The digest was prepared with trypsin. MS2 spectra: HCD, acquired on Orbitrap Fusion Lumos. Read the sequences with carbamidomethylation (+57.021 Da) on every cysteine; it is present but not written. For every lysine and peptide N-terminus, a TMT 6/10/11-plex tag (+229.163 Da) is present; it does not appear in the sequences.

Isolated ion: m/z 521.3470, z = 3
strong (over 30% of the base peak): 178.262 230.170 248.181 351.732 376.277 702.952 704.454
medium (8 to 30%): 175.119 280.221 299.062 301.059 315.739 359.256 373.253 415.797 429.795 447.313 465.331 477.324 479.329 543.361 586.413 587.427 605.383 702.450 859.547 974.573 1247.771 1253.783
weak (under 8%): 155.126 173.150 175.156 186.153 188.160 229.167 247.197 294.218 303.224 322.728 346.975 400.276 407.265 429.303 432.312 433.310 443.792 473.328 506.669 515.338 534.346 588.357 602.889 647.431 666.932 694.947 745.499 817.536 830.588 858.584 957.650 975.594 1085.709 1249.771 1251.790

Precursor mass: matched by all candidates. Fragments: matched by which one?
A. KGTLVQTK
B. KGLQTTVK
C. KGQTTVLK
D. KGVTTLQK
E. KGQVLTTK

A: KGTLVQTK.

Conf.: near certain, 99%
What each peak is: {"whole tag": 230.170, "y4+": 704.454, "y1+": 376.277, "y2+": 477.324, "b4++": 429.795, "b3++": 373.253, "y3+": 605.383, "b5++": 479.329, "b6++": 543.361, "b1+": 587.427, "precursor-H2O+++": 515.338, "b4+": 858.584, "y3-NH3+": 588.357, "b5+": 957.650, "b1++": 294.218, "y5+": 817.536, "b3+": 745.499, "b6+": 1085.709, "a4+": 830.588, "b2++": 322.728}